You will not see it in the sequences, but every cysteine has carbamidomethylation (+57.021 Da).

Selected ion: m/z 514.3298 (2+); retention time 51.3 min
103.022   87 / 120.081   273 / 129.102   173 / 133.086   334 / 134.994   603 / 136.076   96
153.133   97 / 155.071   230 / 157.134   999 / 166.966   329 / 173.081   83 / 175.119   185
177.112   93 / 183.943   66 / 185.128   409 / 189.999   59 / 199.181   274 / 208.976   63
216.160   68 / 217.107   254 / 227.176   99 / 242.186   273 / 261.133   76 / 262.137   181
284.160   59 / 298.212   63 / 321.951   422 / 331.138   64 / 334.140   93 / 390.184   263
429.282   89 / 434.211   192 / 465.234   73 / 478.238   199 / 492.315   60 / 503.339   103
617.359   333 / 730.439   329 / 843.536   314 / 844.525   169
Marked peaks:
| m/z | ion |
|---|---|
| 136.08 | immonium Y |
| 153.13 | y1 |
| 157.13 | a2 |
| 185.13 | b2 |
| 298.21 | b3 |
| 429.28 | y3 |
| 465.23 | LSTY internal |
| 617.36 | y5 |
| 730.44 | y6 |
Top candidate: ALLLSTYIK(+6.02) - very high
Mods: a heavy SILAC label on K9; Error: +2.9 ppm; Share of listed intensity explained: 30%; Cleavages seen: 5 of 8; Measured neutral mass: 1026.645 Da; Order not shown by the fragments: A1-L2, S5-T6, Y7-I8

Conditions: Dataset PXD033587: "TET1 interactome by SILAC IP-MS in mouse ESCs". organism=Mus musculus. The study asks whether TET1 has catalytic activity-independent functions at bivalent genes in mouse embryonic stem cells by mapping its protein interactome. FLAG-tagged TET1 immunoprecipitates were compared with empty-vector immunoprecipitates by SILAC, in two label-swapped biological replicates. FLAG immunoprecipitation, SDS elution, SDS-PAGE with 5-7 gel slices per lane, trypsin digestion; nano reverse-phase C18 LC, LTQ-Orbitrap Velos with CID; SILAC light versus heavy (Lys6 or Lys8/Arg10) label swap. Recorded for this sample: material: embryonic stem cells; silac mix: Tet1 FLAG IP (light) vs empty vector IP (heavy). The digesting enzyme was trypsin. Mass spectrometer: LTQ Orbitrap Velos. Fragmentation method: HCD.